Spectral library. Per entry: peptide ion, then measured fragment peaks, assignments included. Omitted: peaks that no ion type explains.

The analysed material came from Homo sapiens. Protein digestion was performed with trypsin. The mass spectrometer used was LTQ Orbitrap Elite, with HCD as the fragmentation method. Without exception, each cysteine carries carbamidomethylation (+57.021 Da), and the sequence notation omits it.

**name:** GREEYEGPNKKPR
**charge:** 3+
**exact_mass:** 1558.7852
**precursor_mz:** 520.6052
Product m/z	height	label
102.055	355	imm E
112.087	119	imm R-17
127.087	483	internal-GP-28
136.076	652	imm Y
155.082	150	internal-GP
158.093	88	y1-17
175.120	527	y1
197.104	252	b2-17
212.104	176	internal-PN
214.131	150	b2
243.146	70	internal-NK
255.146	190	y2-17
259.093	82	internal-EE
269.126	70	internal-GPN
272.173	1000	y2
293.113	68	internal-EY
321.708	73	y5(2+)
326.148	96	b3-17
343.174	111	b3
361.721	172	y6-17(2+)
370.234	304	y6(2+)
383.243	110	y3-17
390.232	166	y7-17(2+)
398.743	434	y7(2+)
400.268	792	y3
444.224	166	a4
455.186	70	b4-17
472.217	848	b4
514.602	117	prec-18(3+)
514.931	244	prec-17(3+)
528.363	609	y4
607.288	232	a5
625.383	309	y5-17
635.281	641	b5
642.407	645	y5
722.437	96	y6-17
736.327	442	a6
739.461	260	y6
764.324	521	b6
779.451	110	y7-17
793.351	230	a7
796.485	295	y7
803.331	114	b7-18
821.346	886	b7
1032.440	108	b9
P(correct): 99%

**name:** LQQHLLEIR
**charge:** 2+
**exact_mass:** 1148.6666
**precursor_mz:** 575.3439
Product m/z	height	label
101.071	180	imm Q
110.072	515	imm H
158.093	147	y1-17
175.120	751	y1
223.157	158	internal-HL-28
225.124	193	b2-17
242.151	477	b2
251.152	225	internal-HL
266.127	111	internal-QH
271.178	149	y2-17
288.204	1000	y2
370.211	109	b3
379.210	111	internal-QHL
390.742	234	y6(2+)
400.221	101	y3-17
417.248	248	y3
445.766	122	y7-18(2+)
490.238	103	b4-17
493.279	130	internal-HLLE
507.271	88	b4
509.795	94	y8-18(2+)
510.291	159	y8-17(2+)
530.332	687	y4
603.330	108	b5-17
643.417	868	y5
780.476	716	y6
890.531	92	y7-18
891.512	160	y7-17
908.536	542	y7
P(correct): 99%

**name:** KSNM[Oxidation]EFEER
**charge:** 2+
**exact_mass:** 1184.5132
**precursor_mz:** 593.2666
Product m/z	height	label
101.108	101	a1
102.055	52	imm E
112.088	82	imm R-17
120.081	67	imm F
158.093	140	y1-17
175.120	603	y1
198.125	120	b2-18
199.109	75	b2-17
216.136	81	b2
287.136	100	y2-17
304.163	497	y2
433.206	134	y3
561.269	111	prec-64(2+)
580.275	281	y4
691.302	74	y5-18
709.319	234	y5
792.356	234	y6-64
906.399	393	y7-64
970.403	55	y7
993.432	1000	y8-64
1057.429	143	y8
P(correct): 99%